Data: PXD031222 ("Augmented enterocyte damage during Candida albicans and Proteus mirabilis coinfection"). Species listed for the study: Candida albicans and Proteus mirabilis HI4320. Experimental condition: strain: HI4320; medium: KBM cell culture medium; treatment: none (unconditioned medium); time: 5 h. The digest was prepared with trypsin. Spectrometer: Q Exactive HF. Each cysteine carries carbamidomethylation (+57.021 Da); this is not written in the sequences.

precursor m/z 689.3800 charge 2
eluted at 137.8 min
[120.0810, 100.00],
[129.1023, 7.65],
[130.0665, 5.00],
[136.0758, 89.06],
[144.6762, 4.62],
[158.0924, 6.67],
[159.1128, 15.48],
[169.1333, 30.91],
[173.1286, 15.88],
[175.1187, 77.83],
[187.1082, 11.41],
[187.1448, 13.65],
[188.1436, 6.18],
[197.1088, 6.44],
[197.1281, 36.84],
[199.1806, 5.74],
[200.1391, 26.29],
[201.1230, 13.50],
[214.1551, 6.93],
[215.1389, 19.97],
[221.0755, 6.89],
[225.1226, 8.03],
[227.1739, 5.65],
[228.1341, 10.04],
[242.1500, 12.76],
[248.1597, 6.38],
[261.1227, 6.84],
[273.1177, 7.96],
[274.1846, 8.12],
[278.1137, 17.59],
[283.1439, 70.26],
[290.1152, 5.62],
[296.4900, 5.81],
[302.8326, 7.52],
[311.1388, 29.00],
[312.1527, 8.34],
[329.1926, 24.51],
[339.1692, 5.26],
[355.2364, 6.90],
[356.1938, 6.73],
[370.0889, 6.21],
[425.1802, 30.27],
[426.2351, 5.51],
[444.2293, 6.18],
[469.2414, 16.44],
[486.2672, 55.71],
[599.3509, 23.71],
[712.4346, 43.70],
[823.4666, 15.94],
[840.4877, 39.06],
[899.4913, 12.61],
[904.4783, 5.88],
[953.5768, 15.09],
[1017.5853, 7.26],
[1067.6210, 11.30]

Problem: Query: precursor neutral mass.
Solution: First m/z − 1.00728, then × 2: 1376.745 Da.

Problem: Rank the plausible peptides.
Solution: FYNIQLLPVDR
Probability: 99%

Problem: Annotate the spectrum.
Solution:
| m/z | ion |
|---|---|
| 175.1187 | y1 |
| 486.2672 | y4 |
| 599.3509 | y5 |
| 712.4346 | y6 |
| 840.4877 | y7 |
| 953.5768 | y8 |
| 1067.6210 | y9 |
| 311.1388 | b2 |
| 425.1802 | b3 |
| 158.0924 | y1-NH3 |
| 273.1177 | y2-NH3 |
| 469.2414 | y4-NH3 |
| 823.4666 | y7-NH3 |
| 283.1439 | a2 |
| 169.1333 | internal PV-CO |
| 197.1281 | internal PV |
| 199.1806 | internal LL-CO |
| 200.1391 | internal NI-CO |
| 214.1551 | internal IQ-CO |
| 227.1739 | internal LL |
| 228.1341 | internal NI |
| 242.1500 | internal IQ |
| 278.1137 | internal YN |
| 312.1527 | internal PVD |
| 355.2364 | internal IQL |
| 356.1938 | internal NIQ |
| 120.0810 | Imm-F |
| 136.0758 | Imm-Y |